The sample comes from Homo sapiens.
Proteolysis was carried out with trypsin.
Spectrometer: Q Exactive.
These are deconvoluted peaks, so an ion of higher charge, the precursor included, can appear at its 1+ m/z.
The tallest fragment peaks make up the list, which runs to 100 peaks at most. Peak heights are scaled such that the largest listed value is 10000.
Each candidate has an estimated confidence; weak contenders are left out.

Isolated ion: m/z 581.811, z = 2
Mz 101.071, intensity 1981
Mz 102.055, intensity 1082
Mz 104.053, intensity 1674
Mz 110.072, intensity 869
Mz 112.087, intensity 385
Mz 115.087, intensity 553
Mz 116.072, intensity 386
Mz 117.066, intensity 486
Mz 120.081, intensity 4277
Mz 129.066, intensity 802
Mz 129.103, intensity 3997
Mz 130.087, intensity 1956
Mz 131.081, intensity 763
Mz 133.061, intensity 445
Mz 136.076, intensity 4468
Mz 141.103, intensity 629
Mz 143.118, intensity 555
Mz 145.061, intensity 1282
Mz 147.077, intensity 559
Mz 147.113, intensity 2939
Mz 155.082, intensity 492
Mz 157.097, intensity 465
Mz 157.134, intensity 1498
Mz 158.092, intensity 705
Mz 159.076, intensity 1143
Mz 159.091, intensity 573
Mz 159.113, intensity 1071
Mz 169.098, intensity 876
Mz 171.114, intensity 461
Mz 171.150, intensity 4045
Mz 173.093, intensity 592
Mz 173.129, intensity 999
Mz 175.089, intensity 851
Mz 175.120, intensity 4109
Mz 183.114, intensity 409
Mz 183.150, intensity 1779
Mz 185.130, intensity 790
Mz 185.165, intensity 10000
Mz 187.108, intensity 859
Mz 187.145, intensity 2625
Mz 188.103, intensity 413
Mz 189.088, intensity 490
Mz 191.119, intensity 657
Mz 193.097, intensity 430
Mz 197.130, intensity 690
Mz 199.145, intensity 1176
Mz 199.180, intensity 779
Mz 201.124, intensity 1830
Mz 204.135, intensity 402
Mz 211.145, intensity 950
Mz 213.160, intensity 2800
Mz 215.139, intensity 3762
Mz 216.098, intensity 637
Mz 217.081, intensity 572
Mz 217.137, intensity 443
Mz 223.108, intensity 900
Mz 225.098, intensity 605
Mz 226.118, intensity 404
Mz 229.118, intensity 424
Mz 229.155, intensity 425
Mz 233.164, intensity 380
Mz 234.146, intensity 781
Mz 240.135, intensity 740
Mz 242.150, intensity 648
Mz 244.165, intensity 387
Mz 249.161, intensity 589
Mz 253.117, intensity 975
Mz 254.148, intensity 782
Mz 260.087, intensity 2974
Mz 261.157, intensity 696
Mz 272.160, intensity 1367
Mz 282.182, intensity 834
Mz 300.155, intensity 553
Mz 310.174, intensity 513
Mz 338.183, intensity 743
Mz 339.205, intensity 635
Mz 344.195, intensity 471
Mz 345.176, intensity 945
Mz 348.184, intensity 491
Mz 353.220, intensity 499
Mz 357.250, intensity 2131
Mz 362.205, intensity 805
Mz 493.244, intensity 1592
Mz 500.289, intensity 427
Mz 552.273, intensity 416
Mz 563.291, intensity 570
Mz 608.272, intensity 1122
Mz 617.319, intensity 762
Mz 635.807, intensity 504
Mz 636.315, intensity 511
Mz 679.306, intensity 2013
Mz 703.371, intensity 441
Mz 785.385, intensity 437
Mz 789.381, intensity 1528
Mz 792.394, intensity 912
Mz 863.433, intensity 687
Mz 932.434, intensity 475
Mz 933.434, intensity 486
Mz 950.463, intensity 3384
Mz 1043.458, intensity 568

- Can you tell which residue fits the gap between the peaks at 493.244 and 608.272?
  gap=115.028; residue=aspartate (D); residue mass=115.027

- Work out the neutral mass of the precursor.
  Evaluating 2 × (m/z − 1.00728) gives 1161.607 Da.

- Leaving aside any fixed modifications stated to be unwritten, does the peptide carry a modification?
  No, nothing to report.

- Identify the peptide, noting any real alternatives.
  VISALADMQSK
Confidence in the match: confident

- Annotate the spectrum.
  imm Q: 101.071
imm M: 104.053
y1-18: 129.103
y1-17: 130.087
y1: 147.113
a2: 185.165
b2: 213.160
y2: 234.146
internal ISA-18: 254.148
internal ISA: 272.160
b3-18: 282.182
internal LAD: 300.155
y3-18: 344.195
y3-17: 345.176
b4-18: 353.220
y3: 362.205
y4: 493.244
y5: 608.272
y6: 679.306
y7: 792.394
y8: 863.433
y9-17: 933.434
y9: 950.463